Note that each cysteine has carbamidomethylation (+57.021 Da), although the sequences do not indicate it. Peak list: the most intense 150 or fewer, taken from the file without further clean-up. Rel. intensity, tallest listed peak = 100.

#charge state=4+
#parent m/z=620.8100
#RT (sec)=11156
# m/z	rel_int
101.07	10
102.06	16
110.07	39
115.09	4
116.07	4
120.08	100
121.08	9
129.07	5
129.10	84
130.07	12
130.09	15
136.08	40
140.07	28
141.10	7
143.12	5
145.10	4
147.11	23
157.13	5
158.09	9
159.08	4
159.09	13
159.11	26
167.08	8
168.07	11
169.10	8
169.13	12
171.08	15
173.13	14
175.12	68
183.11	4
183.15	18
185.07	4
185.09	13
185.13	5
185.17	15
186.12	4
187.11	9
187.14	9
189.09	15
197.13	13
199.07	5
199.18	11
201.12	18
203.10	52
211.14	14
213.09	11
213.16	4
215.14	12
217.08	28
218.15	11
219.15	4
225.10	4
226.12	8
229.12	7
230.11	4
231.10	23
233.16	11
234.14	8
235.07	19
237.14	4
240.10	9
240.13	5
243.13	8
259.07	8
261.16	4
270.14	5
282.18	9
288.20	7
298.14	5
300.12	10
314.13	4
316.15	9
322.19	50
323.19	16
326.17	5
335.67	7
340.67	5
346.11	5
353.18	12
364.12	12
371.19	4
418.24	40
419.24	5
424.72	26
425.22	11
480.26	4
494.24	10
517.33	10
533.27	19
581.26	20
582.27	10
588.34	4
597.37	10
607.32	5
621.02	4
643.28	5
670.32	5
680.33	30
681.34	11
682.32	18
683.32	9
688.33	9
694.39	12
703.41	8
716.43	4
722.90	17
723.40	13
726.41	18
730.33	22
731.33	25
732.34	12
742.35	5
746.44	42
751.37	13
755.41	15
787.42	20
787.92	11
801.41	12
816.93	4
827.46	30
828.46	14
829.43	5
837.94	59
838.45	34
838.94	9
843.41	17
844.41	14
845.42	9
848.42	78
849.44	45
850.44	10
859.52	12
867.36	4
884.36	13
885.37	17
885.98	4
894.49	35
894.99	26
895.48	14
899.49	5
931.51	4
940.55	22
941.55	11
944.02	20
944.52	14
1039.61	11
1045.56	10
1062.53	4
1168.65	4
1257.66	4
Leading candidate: TEM[+15.9949]SEVLTEILRVDPAFDKDR, 0.90
Modifications: oxidation on M3
Molecular formula: C106H174N28O38S
Theoretical neutral mass: 2479.2265 Da
Explained intensity: 37%
Backbone bonds with an ion: 13 of 20
Observed mass: 2479.211 Da
Peak labels:
m/z 102.06: immonium E
m/z 120.08: immonium F
m/z 121.08: immonium F 13C
m/z 158.09: y1-NH3
m/z 175.12: y1
m/z 203.10: a2
m/z 213.09: b2-H2O
m/z 231.10: b2
m/z 298.14: SEV-H2O internal
m/z 314.13: b3-CH4SO
m/z 316.15: SEV internal
m/z 340.67: y5 2+
m/z 346.11: EM[+15.9949]S-H2O internal
m/z 364.12: EM[+15.9949]S internal
m/z 418.24: y3
m/z 419.24: y3 13C
m/z 424.72: y7 2+
m/z 425.22: y7 2+ 13C
m/z 533.27: y4
m/z 680.33: y5
m/z 681.34: y5 13C
m/z 722.90: y12 2+
m/z 723.40: y12 2+ 13C
m/z 751.37: y6
m/z 787.42: y13 2+
m/z 829.43: y14-NH3 2+
m/z 837.94: y14 2+
m/z 838.45: y14 2+ 13C
m/z 838.94: y14 2+ 13C2
m/z 843.41: b8-CH4SO
m/z 848.42: y7
m/z 885.98: y15-NH3 2+
m/z 894.49: y15 2+
m/z 894.99: y15 2+ 13C
m/z 944.02: y16 2+
m/z 944.52: y16 2+ 13C
m/z 1062.53: y9

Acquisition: Sample from Homo sapiens. Conditions of this sample: material: primary fibroblasts; treatment: untreated control; extract: cytoplasmic fraction; method: LC-MS/MS data-dependent, Q Exactive, label-free. The protease used was trypsin. Fragmentation type: HCD.